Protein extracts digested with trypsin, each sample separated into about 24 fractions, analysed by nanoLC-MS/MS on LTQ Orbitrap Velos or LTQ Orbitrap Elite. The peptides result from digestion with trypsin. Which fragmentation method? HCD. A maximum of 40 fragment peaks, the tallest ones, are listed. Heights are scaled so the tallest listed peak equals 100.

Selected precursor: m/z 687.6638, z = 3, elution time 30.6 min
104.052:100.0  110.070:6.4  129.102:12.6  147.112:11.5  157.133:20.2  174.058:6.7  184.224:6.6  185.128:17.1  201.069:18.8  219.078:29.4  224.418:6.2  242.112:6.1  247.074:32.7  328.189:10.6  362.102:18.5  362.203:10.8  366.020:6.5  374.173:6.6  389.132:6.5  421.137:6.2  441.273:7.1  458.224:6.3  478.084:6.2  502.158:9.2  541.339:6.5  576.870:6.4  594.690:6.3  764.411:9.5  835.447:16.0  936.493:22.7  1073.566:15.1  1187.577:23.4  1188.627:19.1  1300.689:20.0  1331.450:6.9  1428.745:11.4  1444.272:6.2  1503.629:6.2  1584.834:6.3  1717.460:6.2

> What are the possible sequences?
MDDSALQLNHTANEFARK
ID confidence: high, 99%

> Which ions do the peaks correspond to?
imm M (104.052), imm H (110.070), y1-18 (129.102), y1 (147.112), internal-AL-28 (157.133), internal-AL (185.128), a2 (219.078), b2 (247.074), b3 (362.102), internal-DDSA (389.132), b5-18 (502.158), y6 (764.411), y7 (835.447), y8 (936.493), y9 (1073.566), y10 (1187.577), y11 (1300.689), y12 (1428.745)

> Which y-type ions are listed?
y1, y6, y7, y8, y9, y10, y11 and y12.

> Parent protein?
Sorting nexin-18 (SNX18, Q96RF0), residues 438 to 455.

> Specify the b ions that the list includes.
b2 and b3.